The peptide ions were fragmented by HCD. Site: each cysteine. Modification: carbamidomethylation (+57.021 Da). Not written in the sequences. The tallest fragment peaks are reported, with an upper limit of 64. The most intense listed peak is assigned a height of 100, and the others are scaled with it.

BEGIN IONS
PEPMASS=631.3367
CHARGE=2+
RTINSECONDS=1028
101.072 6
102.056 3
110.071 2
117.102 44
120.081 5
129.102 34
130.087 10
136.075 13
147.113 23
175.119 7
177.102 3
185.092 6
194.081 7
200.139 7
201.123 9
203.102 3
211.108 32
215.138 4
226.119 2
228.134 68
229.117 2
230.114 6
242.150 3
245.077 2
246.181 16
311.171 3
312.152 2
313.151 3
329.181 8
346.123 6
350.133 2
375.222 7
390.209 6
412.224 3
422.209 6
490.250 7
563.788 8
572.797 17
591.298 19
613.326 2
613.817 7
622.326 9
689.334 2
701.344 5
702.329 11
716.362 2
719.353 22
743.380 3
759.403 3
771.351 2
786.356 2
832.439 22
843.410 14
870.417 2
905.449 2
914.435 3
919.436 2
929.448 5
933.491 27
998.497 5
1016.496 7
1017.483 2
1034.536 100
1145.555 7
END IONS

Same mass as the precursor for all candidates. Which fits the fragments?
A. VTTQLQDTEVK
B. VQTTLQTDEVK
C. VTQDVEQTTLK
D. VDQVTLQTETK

(B)

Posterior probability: 0.99
What each peak is: 147.11 y1; 246.18 y2; 375.22 y3; 490.25 y4; 591.30 y5; 719.35 y6; 832.44 y7; 933.49 y8; 1034.54 y9; 228.13 b2; 329.18 b3; 1016.50 b9; 129.10 y1-H2O; 130.09 y1-NH3; 701.34 y6-H2O; 702.33 y6-NH3; 572.80 y10-H2O++; 211.11 b2-NH3; 311.17 b3-H2O; 312.15 b3-NH3; 870.42 b8-NH3; 200.14 a2; 622.33 precursor-H2O++; 185.09 internal TT-H2O; 201.12 internal EV-CO; 203.10 internal TT; 215.14 internal TL; 229.12 internal EV; 230.11 internal QT; 242.15 internal LQ; 245.08 internal DE; 346.12 internal TDE; 101.07 immonium Q; 102.06 immonium E